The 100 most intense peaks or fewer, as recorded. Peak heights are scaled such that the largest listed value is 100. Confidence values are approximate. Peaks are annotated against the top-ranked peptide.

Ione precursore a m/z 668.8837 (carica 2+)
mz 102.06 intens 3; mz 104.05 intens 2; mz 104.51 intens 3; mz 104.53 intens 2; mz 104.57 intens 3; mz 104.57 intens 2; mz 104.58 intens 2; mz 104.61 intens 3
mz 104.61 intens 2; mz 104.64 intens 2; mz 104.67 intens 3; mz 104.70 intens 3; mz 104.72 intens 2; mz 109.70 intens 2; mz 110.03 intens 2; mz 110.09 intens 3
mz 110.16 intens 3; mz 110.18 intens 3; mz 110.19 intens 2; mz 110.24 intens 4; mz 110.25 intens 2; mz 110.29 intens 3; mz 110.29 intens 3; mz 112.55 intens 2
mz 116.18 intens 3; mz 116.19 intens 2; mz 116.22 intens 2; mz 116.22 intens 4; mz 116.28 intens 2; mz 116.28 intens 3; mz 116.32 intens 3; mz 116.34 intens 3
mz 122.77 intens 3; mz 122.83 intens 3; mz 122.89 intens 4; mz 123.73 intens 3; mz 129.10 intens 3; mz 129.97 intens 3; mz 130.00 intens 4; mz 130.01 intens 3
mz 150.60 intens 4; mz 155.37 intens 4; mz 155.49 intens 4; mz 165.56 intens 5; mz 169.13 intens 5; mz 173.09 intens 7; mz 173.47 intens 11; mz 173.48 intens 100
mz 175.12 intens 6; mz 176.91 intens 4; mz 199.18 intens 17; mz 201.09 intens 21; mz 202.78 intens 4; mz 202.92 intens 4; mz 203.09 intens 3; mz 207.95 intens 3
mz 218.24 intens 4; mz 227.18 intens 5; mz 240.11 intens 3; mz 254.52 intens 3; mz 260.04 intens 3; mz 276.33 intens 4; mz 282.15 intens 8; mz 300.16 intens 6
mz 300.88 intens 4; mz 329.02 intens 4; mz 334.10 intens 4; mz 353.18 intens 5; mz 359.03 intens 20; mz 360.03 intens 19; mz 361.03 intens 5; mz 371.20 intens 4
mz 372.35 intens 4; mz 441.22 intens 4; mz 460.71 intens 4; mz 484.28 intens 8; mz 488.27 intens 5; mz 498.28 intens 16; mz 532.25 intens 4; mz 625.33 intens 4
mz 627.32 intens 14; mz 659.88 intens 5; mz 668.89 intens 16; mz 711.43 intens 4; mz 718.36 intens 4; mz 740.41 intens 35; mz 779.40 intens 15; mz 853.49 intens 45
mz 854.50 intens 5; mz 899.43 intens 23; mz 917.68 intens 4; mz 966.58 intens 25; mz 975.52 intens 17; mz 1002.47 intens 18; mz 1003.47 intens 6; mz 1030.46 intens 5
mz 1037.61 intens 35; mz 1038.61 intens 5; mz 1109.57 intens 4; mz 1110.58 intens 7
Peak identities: y1 = 175.12 | y4 = 498.28 | y5 = 627.32 | y6 = 740.41 | y7 = 853.49 | y8 = 966.58 | y9 = 1037.61 | b2 = 201.09 | b3 = 300.16 | b4 = 371.20 | b5 = 484.28 | b3-H2O = 282.15 | b4-H2O = 353.18 | a1 = 102.06 | a2 = 173.09 | p-H2O++ = 659.88 | p++ = 668.89 | y7 M+1 = 854.50 | y9 M+1 = 1038.61
Sequences that fit:
#1 EAVALLLEHSVR: 0.99
Mods: none | Elemental formula: C59H101N17O18 | Intensity explained: 36% | Source protein: endopeptidase La (DVU_1472, Q72C12) | Protein's organism: Nitratidesulfovibrio vulgaris | Order not shown by the fragments: E1-A2, H9-V11
Likely co-fragmented peptide: ARLNEEEGMPVETTLMGK, charge 3, m/z 669.00; its peaks: y7 = 779.40 | b8 = 899.43 | y9 = 975.52 | b9 = 1030.46

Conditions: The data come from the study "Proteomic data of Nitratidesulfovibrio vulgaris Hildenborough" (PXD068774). The sample originates from Nitratidesulfovibrio vulgaris str. Hildenborough. Recorded for this sample: strain: Hildenborough DSM 644; material: whole cell pellet; treatment: no sulfamethoxazole; dose: 0 µM; medium: hydrogen, acetate, sulfate; time: day 31, late stationary phase; extract: tryptic digest of crude extract. Protease for the digest: trypsin. Fragmentation by HCD; spectra measured on Orbitrap Fusion.